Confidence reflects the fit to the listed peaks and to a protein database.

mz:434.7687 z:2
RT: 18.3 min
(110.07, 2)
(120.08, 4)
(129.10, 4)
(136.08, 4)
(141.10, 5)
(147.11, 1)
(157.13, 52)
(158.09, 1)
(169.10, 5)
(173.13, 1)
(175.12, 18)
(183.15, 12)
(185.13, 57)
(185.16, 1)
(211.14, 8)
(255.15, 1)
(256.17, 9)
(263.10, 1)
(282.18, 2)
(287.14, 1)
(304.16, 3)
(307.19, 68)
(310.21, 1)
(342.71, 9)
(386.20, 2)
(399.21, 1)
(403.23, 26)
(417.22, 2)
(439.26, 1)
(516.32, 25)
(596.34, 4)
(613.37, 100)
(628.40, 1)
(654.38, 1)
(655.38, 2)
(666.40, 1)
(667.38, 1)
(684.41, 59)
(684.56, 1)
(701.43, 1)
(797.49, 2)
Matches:
  ALAPIVER: almost certain
Modifications: none; Mass error: +5.8 ppm; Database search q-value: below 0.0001; From protein: Iron-sulfur cluster carrier protein (DVU_2109, Q72A88); Species: Nitratidesulfovibrio vulgaris; Precursor neutral mass: 867.523 Da; Order not shown by the fragments: none
Fragment ions:
int. AP-CO: 141.10
a2: 157.13
y1-NH3: 158.09
int. AP: 169.10
y1: 175.12
int. PI-CO: 183.15
b2: 185.13
int. PI: 211.14
b3: 256.17
int. LAP: 282.18
y2-NH3: 287.14
y2: 304.16
y5^2: 307.19
int. PIV: 310.21
y6^2: 342.71
y3-NH3: 386.20
y3: 403.23
int. PIVE: 439.26
y4: 516.32
y5-NH3: 596.34
y5: 613.37
y6-H2O: 666.40
y6-NH3: 667.38
y6: 684.41
y7: 797.49

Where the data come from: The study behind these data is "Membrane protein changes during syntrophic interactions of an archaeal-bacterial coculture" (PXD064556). Species listed for the study: Nitratidesulfovibrio vulgaris str. Hildenborough and Methanococcus maripaludis S2. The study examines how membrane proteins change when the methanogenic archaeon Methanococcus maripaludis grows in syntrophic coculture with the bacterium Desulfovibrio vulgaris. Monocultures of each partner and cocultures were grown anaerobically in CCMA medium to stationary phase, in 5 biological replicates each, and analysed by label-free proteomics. Conditions of this sample: material: whole cells; medium: CCMA medium, anaerobic, 37 °C; time: stationary phase. Cleaved with trypsin. Instrument used: Orbitrap Exploris 480. Fragmentation used: HCD.